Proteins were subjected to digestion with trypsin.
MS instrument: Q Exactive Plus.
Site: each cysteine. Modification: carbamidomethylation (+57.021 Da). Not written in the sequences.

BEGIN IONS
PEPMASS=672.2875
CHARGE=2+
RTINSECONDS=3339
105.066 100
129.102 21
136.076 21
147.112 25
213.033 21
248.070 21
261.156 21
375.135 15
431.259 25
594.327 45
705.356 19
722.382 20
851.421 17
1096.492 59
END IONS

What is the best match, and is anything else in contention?
SCNMEQYGLNK
Posterior probability: 99%

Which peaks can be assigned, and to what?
{"147.112": "y1 +K", "261.156": "y2 +N", "431.259": "y4 +GL", "594.327": "y5 +Y", "722.382": "y6 +Q", "851.421": "y7 +E", "1096.492": "y9 +NM", "248.070": "b2 +SC", "129.102": "y1-H2O", "705.356": "y6-NH3", "375.135": "int NME", "136.076": "Imm-Y"}